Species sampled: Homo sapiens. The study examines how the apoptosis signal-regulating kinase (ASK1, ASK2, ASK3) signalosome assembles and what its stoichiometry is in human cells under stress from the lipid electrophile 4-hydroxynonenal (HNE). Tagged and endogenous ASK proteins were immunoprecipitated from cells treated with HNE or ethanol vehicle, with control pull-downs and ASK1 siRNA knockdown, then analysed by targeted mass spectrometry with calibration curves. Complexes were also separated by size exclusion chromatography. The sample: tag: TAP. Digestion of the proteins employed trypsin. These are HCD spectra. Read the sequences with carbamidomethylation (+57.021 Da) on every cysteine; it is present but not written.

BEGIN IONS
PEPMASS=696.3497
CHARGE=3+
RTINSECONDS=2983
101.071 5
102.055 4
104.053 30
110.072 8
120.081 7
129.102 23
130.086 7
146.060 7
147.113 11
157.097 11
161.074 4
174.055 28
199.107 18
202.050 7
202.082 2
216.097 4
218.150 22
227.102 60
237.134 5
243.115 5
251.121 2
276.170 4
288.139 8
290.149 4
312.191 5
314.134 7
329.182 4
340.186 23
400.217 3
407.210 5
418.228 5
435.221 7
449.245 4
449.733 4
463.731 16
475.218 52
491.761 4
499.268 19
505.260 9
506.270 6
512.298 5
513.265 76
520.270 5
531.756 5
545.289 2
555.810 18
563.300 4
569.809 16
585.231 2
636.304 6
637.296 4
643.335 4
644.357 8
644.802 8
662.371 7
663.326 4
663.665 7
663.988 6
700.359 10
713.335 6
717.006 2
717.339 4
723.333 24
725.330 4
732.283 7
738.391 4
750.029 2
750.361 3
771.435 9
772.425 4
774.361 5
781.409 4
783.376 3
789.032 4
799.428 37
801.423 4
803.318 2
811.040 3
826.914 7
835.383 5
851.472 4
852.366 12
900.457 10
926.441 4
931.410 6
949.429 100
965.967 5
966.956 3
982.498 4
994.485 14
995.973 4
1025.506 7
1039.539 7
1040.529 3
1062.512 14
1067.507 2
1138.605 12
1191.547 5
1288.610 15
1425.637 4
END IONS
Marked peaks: E immonium at 102.055, M immonium at 104.053, H immonium at 110.072, F immonium at 120.081, a2 at 129.102, y1-NH3 at 130.086, y1 at 147.113, b2 at 157.097, int. PE-CO at 199.107, y2 at 218.150, int. PE at 227.102, int. VH at 237.134, int. FK at 276.170, b3 at 288.139, int. PES at 314.134, y3-H2O at 329.182, int. PEI at 340.186, b7++ at 400.217, int. MFK at 407.210, y4 at 418.228, y9++ at 475.218, y5 at 505.260, int. FKVH at 512.298, b9++ at 513.265, y10++ at 531.756, b5-H2O at 545.289, b5 at 563.300, b10++ at 569.809, y6 at 636.304, b6-H2O at 644.357, y12++ at 644.802, b6 at 662.371, y18+++ at 663.326, y18+++ isotope at 663.665, y13++ at 713.335, y7 at 723.333, a7 at 771.435, b7-H2O at 781.409, b14-NH3++ at 783.376, b7 at 799.428, y15++ at 826.914, y8 at 852.366, y16++ at 900.457, b17-H2O++ at 926.441, y9-H2O at 931.410, y9 at 949.429, y17++ at 965.967, y18++ at 994.485, y10 at 1062.512, b10 at 1138.605, y11 at 1191.547, y12 at 1288.610
Likeliest peptide: VGMFKVHPEIPESMSAEAK [99%]
Modified residues: none; Theoretical neutral mass: 2086.0227 Da; Error: +2.2 ppm; Matched intensity: 73%; Cleavages seen: 17 of 18; Taxon: Homo sapiens; Observed mass: 2086.027 Da; Stretches of unproven order: A16-E17